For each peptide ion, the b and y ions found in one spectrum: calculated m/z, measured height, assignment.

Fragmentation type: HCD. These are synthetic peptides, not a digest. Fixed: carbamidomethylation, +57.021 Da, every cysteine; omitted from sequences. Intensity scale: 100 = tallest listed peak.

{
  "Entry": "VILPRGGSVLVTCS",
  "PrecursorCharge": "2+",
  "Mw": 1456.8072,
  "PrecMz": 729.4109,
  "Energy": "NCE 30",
  "x": [106.050,213.160,266.081,326.244,367.128,390.740,440.274,466.197,496.816,546.350,566.793,579.281,579.398,596.874,676.890,693.441,780.473,879.541,992.625,1035.525,1091.693,1132.578,1192.741,1245.662],
  "height": [1,38,100,7,73,3,14,7,17,6,2,3,2,10,2,1,7,35,58,1,87,22,41,11],
  "annotation": ["y1","b2","y2","b3","y3","b8^2","b9^2","y4","b10^2","b11^2","y11^2","y5","b5","b12^2","b13^2","b7","b8","b9","b10","y10","b11","y11","b12","y12"]
}

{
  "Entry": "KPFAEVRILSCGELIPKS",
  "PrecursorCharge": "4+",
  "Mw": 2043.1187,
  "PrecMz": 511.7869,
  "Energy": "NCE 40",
  "x": [106.050,166.102,222.644,226.155,234.145,331.198,373.223,414.740,444.282,471.282,527.824,557.366,571.340,573.303,651.355,679.866,686.408,743.430,744.387,800.929,800.940,828.473,941.557,1054.641],
  "height": [6,3,1,71,21,100,4,9,18,15,10,9,14,5,5,14,1,1,20,2,2,1,1,1],
  "annotation": ["y1","y3^2","y4^2","b2","y2","y3","b3","b7^2","y4","b8^2","b9^2","y5","b10^2","b5","b11^2","b12^2","y6","y7","b13^2","b14^2","y14^2","b7","b8","b9"]
}

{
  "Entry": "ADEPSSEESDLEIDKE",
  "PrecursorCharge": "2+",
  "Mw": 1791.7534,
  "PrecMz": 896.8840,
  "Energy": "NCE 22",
  "x": [148.060,187.071,276.155,316.114,391.182,413.167,500.199,504.266,587.231,633.309,647.288,690.804,716.273,739.331,746.393,803.852,823.357,845.316,861.420,932.348,948.452,1047.375,1077.495,1160.459,1206.537,1289.502,1293.569,1380.601,1402.586,1477.654,1517.613,1606.697],
  "height": [1,8,6,9,16,2,2,12,2,8,1,1,4,100,3,12,1,4,3,1,6,2,7,3,4,4,4,3,3,10,1,1],
  "annotation": ["y1","b2","y2","b3","y3","b4","b5","y4","b6","y5","y11^2","y12^2","b7","y13^2","y6","y14^2","b15^2","b8","y7","b9","y8","b10","y9","b11","y10","b12","y11","y12","b13","y13","b14","y14"]
}

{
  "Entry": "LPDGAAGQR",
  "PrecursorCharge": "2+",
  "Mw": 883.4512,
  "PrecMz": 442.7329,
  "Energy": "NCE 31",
  "x": [175.119,211.144,326.171,360.199,383.193,386.191,431.236,454.230,502.273,559.295,674.322,771.374],
  "height": [3,4,2,5,1,100,9,1,3,22,37,15],
  "annotation": ["y1","b2","b3","y3","b4","y8^2","y4","b5","y5","y6","y7","y8"]
}

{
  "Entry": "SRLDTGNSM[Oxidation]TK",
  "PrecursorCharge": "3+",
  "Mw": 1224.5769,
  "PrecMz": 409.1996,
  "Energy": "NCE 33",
  "x": [147.113,236.629,244.140,248.160,287.153,357.224,395.196,472.251,482.228,573.299,596.271,630.321,653.292,744.363],
  "height": [31,5,30,26,3,12,15,100,32,17,19,27,13,6],
  "annotation": ["y1","b4^2","b2","y2","b5^2","b3","y3","b4","y4","b5","y5","b6","y6","b7"]
}

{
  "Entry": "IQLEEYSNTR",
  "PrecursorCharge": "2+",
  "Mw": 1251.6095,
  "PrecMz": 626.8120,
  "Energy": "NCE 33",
  "x": [175.119,242.150,276.167,320.656,355.234,385.177,390.210,477.242,484.277,506.241,570.270,640.305,769.348,898.390,1011.474,1139.533],
  "height": [6,60,4,1,7,1,3,13,1,1,1,24,29,45,100,6],
  "annotation": ["y1","b2","y2","y5^2","b3","y6^2","y3","y4","b4","y8^2","y9^2","y5","y6","y7","y8","y9"]
}

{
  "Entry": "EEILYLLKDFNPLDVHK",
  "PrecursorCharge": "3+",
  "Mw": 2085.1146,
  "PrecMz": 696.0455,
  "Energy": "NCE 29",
  "x": [147.113,259.092,284.172,354.706,372.177,383.240,411.727,485.261,485.261,498.267,542.775,559.311,606.822,611.351,648.324,663.364,708.404,719.906,738.393,761.408,794.935,801.438,822.447,852.448,857.980,874.492,914.522,969.515,970.512,979.043,1084.542,1117.614,1212.637,1264.682,1325.721,1378.725,1438.805],
  "height": [8,66,18,26,34,20,4,10,10,13,2,1,25,7,4,40,64,54,1,3,1,100,13,1,55,2,27,8,5,3,16,4,9,3,5,2,1],
  "annotation": ["y1","b2","y2","y6^2","b3","y3","y7^2","b4","y8^2","y4","y9^2","b9^2","y10^2","y5","b5","y11^2","y6","y12^2","b12^2","b6","b13^2","y13^2","y7","b14^2","y14^2","b7","y15^2","y8","b16^2","y16^2","y9","b9","y10","b10","y11","b11","y12"]
}

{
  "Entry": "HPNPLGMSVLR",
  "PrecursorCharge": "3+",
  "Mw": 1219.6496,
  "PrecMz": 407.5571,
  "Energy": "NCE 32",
  "x": [175.119,235.119,288.203,349.162,387.271,446.215,474.303,605.344,616.320,662.365],
  "height": [33,25,23,100,12,28,55,9,15,77],
  "annotation": ["y1","b2","y2","b3","y3","b4","y4","y5","b6","y6"]
}

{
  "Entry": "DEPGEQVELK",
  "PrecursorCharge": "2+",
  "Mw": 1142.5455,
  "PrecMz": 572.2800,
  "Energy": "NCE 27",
  "x": [147.113,245.077,260.197,342.130,389.239,399.151,450.245,488.308,528.194,616.366,745.409,755.321,802.430,884.363,899.483,997.447],
  "height": [1,8,3,1,1,1,100,1,1,2,1,1,5,1,20,1],
  "annotation": ["y1","b2","y2","b3","y3","b4","y8^2","y4","b5","y5","y6","b7","y7","b8","y8","b9"]
}